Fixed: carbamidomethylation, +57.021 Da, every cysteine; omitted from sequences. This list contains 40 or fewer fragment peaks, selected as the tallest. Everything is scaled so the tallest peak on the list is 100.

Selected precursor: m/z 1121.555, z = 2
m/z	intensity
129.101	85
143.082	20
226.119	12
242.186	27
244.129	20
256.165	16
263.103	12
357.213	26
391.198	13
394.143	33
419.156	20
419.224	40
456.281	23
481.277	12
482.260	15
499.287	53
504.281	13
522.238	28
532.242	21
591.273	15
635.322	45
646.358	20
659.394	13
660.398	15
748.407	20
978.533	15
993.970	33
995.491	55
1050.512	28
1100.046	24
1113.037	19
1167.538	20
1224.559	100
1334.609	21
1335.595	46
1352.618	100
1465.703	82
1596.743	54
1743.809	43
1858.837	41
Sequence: [+43.0058]-VIKDFMIQGGDFTRGDGTGGK, almost certain
Mods: carbamylation on the N-terminus | Formula: C96H152N28O32S | Monoisotopic mass: 2241.0848 Da | Cleavages seen: 12 of 20 | Protein match: Peptidyl-prolyl cis-trans isomerase B (PPIB, P23284) | Position in protein: 96-116
Marked peaks:
m/z 1224.559: y13
m/z 1352.618: y14
m/z 129.101: y1-H2O
m/z 1465.703: y15
m/z 995.491: y10
m/z 1596.743: y16
m/z 499.287: b4
m/z 1335.595: y14-NH3
m/z 1743.809: y17
m/z 1858.837: y18
m/z 419.224: y5
m/z 993.970: y19^2
m/z 394.143: DFM internal
m/z 522.238: KDFM internal
m/z 1050.512: y20^2
m/z 242.186: IK internal
m/z 357.213: IKD internal
m/z 1334.609: y14-H2O
m/z 1167.538: y12
m/z 244.129: y3-NH3
m/z 143.082: b1
m/z 646.358: b5
m/z 1113.037: parent-NH3^2
m/z 256.165: b2
m/z 482.260: b4-NH3
m/z 591.273: y7
m/z 391.198: KDF internal
m/z 504.281: IKDF internal
m/z 481.277: b4-H2O
m/z 263.103: DF internal

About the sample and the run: Species: Homo sapiens. Experimental condition: clinical group: histologically normal; time: fetal; material: testis; extract: basic reversed-phase peptide fractionation; method: basic reversed-phase fractionation, LTQ Orbitrap Elite; fraction: 23. Enzyme used for proteolysis: trypsin. The data were collected using HCD fragmentation.